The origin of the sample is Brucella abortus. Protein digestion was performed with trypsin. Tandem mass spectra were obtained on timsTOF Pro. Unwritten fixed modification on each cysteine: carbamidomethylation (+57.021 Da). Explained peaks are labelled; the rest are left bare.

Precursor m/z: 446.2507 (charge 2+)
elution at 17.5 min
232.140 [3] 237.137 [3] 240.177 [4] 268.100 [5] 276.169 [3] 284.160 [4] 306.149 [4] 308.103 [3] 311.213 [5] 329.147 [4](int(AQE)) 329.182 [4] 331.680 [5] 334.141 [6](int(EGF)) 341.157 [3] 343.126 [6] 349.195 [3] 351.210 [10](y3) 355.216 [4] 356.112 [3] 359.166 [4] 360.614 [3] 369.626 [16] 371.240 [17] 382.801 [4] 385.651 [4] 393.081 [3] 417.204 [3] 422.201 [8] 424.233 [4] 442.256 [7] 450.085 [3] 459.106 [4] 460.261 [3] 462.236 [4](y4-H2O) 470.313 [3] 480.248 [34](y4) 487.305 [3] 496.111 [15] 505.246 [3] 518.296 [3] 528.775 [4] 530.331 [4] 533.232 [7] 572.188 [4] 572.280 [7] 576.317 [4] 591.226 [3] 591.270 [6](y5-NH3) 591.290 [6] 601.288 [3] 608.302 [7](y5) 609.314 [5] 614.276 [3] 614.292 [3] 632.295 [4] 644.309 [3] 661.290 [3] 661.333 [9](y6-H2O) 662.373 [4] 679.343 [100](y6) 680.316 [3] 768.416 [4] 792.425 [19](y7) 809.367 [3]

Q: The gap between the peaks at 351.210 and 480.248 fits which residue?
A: Gap: 129.038 | Match: glutamate (E) | Residue mass: 129.043

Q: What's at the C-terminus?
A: Lysine (K).

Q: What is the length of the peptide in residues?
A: 8 amino acid residues.

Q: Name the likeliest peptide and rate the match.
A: VIAQEGFK
Confidence in the match: secure, 99%

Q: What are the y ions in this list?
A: y3, y4, y5, y6 and y7.

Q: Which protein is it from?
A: Putative binding protein BruAb2_1122 (BruAb2_1122, Q576E1), residues 109 to 116.

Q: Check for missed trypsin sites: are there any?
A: Missed cleavages: none.